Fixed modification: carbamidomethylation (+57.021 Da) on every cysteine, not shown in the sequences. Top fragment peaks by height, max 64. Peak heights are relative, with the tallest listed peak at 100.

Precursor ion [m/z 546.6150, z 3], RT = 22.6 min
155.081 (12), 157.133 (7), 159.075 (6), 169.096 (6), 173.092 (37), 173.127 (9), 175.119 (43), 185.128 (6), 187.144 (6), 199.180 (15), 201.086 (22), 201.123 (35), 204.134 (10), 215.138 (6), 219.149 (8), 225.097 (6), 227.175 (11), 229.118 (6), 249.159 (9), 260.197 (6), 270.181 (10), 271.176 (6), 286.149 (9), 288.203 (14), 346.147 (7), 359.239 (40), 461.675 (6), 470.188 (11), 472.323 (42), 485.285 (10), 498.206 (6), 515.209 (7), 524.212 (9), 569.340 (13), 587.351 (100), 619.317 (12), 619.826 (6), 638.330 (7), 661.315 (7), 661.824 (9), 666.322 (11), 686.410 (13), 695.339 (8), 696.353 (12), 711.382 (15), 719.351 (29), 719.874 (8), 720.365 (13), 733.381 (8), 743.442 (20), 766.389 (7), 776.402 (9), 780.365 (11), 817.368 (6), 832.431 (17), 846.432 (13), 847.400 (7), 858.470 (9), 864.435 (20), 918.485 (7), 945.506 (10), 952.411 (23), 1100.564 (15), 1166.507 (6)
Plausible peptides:
- AELSHGANN[Deamidated]GVDIAIR (99%)
Calculated monoisotopic mass: 1636.8169 Da
Intensity explained: 57%
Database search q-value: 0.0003
Neutral mass: 1636.823 Da
Labelled peaks: y1 (175.119); y2 (288.203); y3 (359.239); y4 (472.323); y5 (587.351); y6 (686.410); y7 (743.442); y8 (858.470); y11 (1100.564); y12++ (619.317); b2 (201.086); b7 (666.322); b8 (780.365); b10 (952.411); b12 (1166.507); y2-NH3 (271.176); y5-H2O (569.340); a2 (173.092); internal-IA-CO (157.133); internal-LS-CO (173.127); internal-IA (185.128); internal-LS (201.123); internal-SH (225.097); internal-DI (229.118)

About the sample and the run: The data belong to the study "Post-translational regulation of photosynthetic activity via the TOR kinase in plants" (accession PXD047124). Species: Nicotiana benthamiana. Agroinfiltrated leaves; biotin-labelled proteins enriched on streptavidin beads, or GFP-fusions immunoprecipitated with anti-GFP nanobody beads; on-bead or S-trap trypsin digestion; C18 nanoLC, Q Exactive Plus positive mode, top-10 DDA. The sample: material: leaf. Protease for the digest: trypsin. Fragmentation mode: HCD.